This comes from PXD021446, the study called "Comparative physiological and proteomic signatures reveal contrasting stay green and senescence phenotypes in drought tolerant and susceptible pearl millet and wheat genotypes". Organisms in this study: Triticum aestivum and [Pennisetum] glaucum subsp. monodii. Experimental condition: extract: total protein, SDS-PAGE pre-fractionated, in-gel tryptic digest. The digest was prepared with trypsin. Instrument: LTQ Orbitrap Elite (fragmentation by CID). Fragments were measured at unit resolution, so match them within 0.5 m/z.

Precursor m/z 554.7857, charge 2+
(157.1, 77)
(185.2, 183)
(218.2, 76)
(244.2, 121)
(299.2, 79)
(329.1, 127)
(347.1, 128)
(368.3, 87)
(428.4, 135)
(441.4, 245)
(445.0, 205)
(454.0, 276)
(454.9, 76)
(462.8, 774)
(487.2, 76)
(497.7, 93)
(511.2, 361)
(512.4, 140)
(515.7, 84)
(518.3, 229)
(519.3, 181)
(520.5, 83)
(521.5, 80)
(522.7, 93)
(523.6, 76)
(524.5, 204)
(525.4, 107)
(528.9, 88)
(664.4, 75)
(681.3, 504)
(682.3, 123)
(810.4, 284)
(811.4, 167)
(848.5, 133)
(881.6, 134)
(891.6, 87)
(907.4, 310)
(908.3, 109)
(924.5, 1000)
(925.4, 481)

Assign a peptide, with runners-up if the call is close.
AINEYK[+43.0058]EAK, strong, 90%

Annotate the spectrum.
- 218.2: y2
- 347.1: y3
- 518.3: y4
- 681.3: y5
- 810.4: y6
- 924.5: y7
- 462.8: y7(2+)
- 185.2: b2
- 299.2: b3
- 428.4: b4
- 329.1: y3-18
- 664.4: y5-17
- 907.4: y7-17
- 157.1: a2
- 682.3: y5 13C
- 811.4: y6 13C
- 908.3: y7-17 13C
- 925.4: y7 13C

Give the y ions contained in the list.
y2, y3, y4, y5, y6 and y7.

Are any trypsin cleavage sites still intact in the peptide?
Missed cleavages: none.

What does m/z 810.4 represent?
m/z 810.4 = y6; the last 6 residues (EYKEAK), charge 1+.

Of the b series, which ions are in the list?
b2, b3 and b4.